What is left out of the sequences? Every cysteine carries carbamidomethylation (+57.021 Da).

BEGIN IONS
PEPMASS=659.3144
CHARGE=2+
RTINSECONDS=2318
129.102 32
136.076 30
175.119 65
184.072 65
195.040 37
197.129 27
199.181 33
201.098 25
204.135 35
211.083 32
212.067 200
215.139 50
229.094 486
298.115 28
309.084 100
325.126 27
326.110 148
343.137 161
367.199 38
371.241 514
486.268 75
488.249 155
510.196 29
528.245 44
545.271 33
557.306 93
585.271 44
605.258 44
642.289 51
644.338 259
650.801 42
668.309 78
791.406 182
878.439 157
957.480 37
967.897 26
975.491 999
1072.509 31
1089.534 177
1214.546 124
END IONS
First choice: NNNPSFSADPVR 99%
PTMs: none | Chemical formula: C55H84N18O20 | Theoretical neutral mass: 1316.6109 Da | Precursor mass error: +2.5 ppm | Intensity explained: 83% | Cleavages seen: 9 of 11 | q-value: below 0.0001 | Observed mass: 1316.614 Da
Peak identities: 175.119 -> y1 | 197.129 -> PV internal | 201.098 -> a2 | 211.083 -> b2-H2O | 212.067 -> b2-NH3 | 229.094 -> b2 | 325.126 -> b3-H2O | 326.110 -> b3-NH3 | 343.137 -> b3 | 371.241 -> y3 | 486.268 -> y4 | 488.249 -> y9(2+) | 510.196 -> b5-NH3 | 545.271 -> y10(2+) | 557.306 -> y5 | 605.258 -> PSFSAD internal | 644.338 -> y6 | 650.801 -> parent-NH3(2+) | 791.406 -> y7 | 878.439 -> y8 | 957.480 -> y9-H2O | 975.491 -> y9 | 1072.509 -> y10-NH3 | 1089.534 -> y10

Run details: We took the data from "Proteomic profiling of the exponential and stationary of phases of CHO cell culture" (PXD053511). The sample material stems from Cricetulus griseus. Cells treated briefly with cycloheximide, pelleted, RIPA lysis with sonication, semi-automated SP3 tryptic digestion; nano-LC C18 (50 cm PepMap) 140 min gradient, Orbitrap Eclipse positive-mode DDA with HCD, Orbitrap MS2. The sample: strain: CHO-K1GS (non-antibody producing); material: cell pellet; medium: CD FortiCHO with 4 mM L-glutamine; treatment: cycloheximide before harvest; dose: 100 µg/ml for 5 min; time: 96 h (exponential phase). Proteolysis was carried out with trypsin. Instrument: Orbitrap Eclipse (fragmentation by HCD).